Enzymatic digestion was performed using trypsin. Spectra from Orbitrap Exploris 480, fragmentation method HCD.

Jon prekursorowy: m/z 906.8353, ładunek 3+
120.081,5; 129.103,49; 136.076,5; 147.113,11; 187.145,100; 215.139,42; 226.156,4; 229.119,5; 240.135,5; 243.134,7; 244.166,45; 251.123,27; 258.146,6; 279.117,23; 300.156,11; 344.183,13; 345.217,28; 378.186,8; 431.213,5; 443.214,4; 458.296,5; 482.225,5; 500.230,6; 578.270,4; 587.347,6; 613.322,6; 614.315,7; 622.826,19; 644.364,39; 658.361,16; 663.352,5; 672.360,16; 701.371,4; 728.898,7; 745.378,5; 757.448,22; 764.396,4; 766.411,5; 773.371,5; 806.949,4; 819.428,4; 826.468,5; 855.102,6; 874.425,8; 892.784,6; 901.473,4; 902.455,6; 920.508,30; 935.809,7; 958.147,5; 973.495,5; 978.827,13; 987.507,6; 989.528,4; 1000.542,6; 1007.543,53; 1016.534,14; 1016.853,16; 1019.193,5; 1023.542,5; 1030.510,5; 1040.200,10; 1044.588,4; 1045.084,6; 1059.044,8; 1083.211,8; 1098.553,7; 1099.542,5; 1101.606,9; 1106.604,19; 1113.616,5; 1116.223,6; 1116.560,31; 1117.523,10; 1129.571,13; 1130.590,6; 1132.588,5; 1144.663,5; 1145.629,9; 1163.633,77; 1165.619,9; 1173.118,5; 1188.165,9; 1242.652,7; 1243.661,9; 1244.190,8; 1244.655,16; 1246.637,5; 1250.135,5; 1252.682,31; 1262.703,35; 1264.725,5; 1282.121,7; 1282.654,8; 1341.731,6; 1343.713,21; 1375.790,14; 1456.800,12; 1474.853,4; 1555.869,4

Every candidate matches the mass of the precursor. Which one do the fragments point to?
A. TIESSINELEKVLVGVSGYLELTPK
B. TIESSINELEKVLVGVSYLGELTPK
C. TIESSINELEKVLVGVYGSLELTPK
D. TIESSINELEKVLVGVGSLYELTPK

TIESSINELEKVLVGVSYLGELTPK (B).

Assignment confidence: 99%
What each peak is:
y1: 147.113
y2: 244.166
y3: 345.217
y4: 458.296
y5: 587.347
y6: 644.364
y7: 757.448
y8: 920.508
y9: 1007.543
y10: 1106.604
y11: 1163.633
y12: 1262.703
y13: 1375.790
y14: 1474.853
y19++: 1044.588
y21++: 1144.663
y22++: 1188.165
y23++: 1252.682
b2: 215.139
b3: 344.183
b4: 431.213
b7: 745.378
b8: 874.425
b9: 987.507
b10: 1116.560
b11: 1244.655
b11++: 622.826
b12: 1343.713
b12++: 672.360
b13: 1456.800
b13++: 728.898
b14: 1555.869
b15++: 806.949
y1-H2O: 129.103
y2-H2O: 226.156
y9-H2O: 989.528
y11-H2O: 1145.629
y23-H2O++: 1243.661
b5-H2O: 500.230
b6-H2O: 613.322
b10-H2O: 1098.553
b11-NH3++: 614.315
b12-H2O++: 663.352
a2: 187.145
EK-H2O internal: 240.135
IE internal: 243.134
EK internal: 258.146
LGE internal: 300.156
imm Y: 136.076
y19++ isotope: 1045.084